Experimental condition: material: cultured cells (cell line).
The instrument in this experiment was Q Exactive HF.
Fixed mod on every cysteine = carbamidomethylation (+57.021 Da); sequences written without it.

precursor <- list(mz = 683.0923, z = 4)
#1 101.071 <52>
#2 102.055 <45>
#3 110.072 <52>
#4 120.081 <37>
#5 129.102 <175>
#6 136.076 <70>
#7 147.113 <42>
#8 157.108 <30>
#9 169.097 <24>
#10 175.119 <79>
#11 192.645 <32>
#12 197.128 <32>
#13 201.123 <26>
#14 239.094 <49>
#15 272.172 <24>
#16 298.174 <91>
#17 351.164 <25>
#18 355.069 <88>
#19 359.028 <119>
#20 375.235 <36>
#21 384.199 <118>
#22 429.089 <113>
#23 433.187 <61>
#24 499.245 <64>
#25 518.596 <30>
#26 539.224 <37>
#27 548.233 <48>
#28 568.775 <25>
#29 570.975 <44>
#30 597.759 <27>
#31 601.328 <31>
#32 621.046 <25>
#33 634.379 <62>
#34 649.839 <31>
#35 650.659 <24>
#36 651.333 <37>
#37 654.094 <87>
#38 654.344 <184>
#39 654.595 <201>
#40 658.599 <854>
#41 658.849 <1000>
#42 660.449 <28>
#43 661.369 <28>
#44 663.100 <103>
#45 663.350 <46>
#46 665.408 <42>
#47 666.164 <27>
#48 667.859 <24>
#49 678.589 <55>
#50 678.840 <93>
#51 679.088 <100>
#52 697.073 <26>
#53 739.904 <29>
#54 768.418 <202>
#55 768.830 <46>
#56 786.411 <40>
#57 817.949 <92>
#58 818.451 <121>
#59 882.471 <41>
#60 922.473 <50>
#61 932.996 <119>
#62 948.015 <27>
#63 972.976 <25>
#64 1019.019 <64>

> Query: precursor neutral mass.
The value is 2728.340 Da, the product of (m/z − 1.00728) and 4.

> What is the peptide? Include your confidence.
RRVNS(+79.97)GDTEVGSSLLRHPSPELSR [99%]

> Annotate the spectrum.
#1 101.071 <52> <?>
#2 102.055 <45> <imm. E>
#3 110.072 <52> <imm. H>
#4 120.081 <37> <?>
#5 129.102 <175> <?>
#6 136.076 <70> <?>
#7 147.113 <42> <?>
#8 157.108 <30> <b2(2+)>
#9 169.097 <24> <?>
#10 175.119 <79> <y1>
#11 192.645 <32> <?>
#12 197.128 <32> <?>
#13 201.123 <26> <internal-SL>
#14 239.094 <49> <?>
#15 272.172 <24> <?>
#16 298.174 <91> <b5-98(2+)>
#17 351.164 <25> <?>
#18 355.069 <88> <?>
#19 359.028 <119> <?>
#20 375.235 <36> <y3>
#21 384.199 <118> <b7-98(2+)>
#22 429.089 <113> <?>
#23 433.187 <61> <b7(2+)>
#24 499.245 <64> <b9-98(2+)>
#25 518.596 <30> <?>
#26 539.224 <37> <b9-18(2+)>
#27 548.233 <48> <b9(2+)>
#28 568.775 <25> <?>
#29 570.975 <44> <?>
#30 597.759 <27> <b10(2+)>
#31 601.328 <31> <y5>
#32 621.046 <25> <?>
#33 634.379 <62> <?>
#34 649.839 <31> <?>
#35 650.659 <24> <?>
#36 651.333 <37> <?>
#37 654.094 <87> <?>
#38 654.344 <184> <?>
#39 654.595 <201> <?>
#40 658.599 <854> <precursor-98(4+)>
#41 658.849 <1000> <precursor-98(4+)+i>
#42 660.449 <28> <?>
#43 661.369 <28> <?>
#44 663.100 <103> <?>
#45 663.350 <46> <?>
#46 665.408 <42> <?>
#47 666.164 <27> <?>
#48 667.859 <24> <?>
#49 678.589 <55> <precursor-18(4+)>
#50 678.840 <93> <precursor-17(4+)>
#51 679.088 <100> <precursor-17(4+)+i>
#52 697.073 <26> <?>
#53 739.904 <29> <y13(2+)>
#54 768.418 <202> <y14(2+)>
#55 768.830 <46> <?>
#56 786.411 <40> <?>
#57 817.949 <92> <y15(2+)>
#58 818.451 <121> <y15(2+)+i>
#59 882.471 <41> <y16(2+)>
#60 922.473 <50> <y8>
#61 932.996 <119> <y17(2+)>
#62 948.015 <27> <?>
#63 972.976 <25> <b17(2+)>
#64 1019.019 <64> <y19(2+)>

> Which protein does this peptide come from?
E3 ubiquitin-protein ligase MYCBP2 (MYCBP2, O75592), residues 3501 to 3524.

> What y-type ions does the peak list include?
y1, y3, y5, y8, y13, y14, y15, y16, y17 and y19.

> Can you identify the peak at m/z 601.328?
Assignment for m/z 601.328: y5, i.e. the last 5 residues (PELSR), charge 1+.

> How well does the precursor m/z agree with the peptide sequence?
Theoretical m/z = 683.0924, thus error = -0.2 ppm.